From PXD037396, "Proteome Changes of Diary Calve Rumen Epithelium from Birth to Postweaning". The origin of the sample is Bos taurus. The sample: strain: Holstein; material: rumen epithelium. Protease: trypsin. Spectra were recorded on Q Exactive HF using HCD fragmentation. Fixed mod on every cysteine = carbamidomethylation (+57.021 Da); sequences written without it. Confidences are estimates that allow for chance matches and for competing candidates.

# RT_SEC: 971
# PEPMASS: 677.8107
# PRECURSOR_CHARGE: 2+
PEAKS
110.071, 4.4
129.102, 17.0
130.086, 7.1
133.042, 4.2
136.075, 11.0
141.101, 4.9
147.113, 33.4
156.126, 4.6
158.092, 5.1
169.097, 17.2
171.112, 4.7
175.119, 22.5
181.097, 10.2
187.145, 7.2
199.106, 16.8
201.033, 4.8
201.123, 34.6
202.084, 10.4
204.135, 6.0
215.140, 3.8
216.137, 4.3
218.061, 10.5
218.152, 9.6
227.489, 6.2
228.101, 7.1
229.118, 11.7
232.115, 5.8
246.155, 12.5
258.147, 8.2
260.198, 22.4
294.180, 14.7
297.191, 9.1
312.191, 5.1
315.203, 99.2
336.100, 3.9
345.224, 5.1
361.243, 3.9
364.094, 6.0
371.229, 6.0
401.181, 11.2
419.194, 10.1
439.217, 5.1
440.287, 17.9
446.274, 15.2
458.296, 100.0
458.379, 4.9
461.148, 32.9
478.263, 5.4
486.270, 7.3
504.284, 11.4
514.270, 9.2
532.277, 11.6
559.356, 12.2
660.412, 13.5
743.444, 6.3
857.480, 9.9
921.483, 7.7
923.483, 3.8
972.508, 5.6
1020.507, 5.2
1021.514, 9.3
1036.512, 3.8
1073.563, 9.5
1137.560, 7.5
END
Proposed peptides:
1. GCTDNM(ox)TLTVAR 0.90
Mods: oxidation on M6 | Monoisotopic mass: 1353.6017 Da | Mass error: +3.8 ppm | Bonds covered: 9 of 11 | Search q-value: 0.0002 | Order taken from the database: G1-C2, N5-M6
Peak identities:
- immonium C(cam), 133.042
- y1-NH3, 158.092
- y1, 175.119
- b2, 218.061
- y2, 246.155
- y3, 345.224
- y4, 446.274
- y5, 559.356
- y6, 660.412
- y7-CH4SO, 743.444
- y8-CH4SO, 857.480
- y8, 921.483
- y9-CH4SO, 972.508
- y9, 1036.512
- y10-CH4SO, 1073.563
- y10, 1137.560